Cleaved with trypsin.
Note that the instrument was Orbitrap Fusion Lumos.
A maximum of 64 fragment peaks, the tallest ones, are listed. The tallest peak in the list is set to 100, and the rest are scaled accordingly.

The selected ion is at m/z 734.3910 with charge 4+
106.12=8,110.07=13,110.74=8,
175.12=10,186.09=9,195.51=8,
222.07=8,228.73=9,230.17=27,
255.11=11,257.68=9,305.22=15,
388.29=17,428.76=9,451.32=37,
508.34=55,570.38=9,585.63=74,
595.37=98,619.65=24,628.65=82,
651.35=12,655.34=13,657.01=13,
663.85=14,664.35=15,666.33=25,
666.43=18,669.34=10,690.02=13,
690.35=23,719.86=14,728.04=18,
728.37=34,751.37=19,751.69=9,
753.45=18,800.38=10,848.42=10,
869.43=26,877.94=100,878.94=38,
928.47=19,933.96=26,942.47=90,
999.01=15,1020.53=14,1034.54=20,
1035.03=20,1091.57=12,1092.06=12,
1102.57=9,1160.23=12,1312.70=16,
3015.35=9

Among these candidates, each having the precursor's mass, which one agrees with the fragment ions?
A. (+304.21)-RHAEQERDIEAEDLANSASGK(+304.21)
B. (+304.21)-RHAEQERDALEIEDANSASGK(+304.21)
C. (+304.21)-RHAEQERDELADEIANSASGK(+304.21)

Answer: C
The counts of b and y ions that match are 12 for A, 10 for B and 14 for C.

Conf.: 99%
Fragment annotation:
451.32	y1
508.34	y2
595.37	y3
753.45	y5
663.85	b8^2
728.37	b9^2
877.94	b12^2
585.63	b12^3
942.47	b13^2
628.65	b13^3
999.01	b14^2
1034.54	b15^2
690.02	b15^3
728.04	b16^3
655.34	b8-NH3^2
719.86	b9-NH3^2
869.43	b12-NH3^2
933.96	b13-NH3^2
570.38	a2
186.09	internal-AN
110.07	immonium H
305.22	cleaved tag
664.35	b8^2 iso1
690.35	b15^3 iso1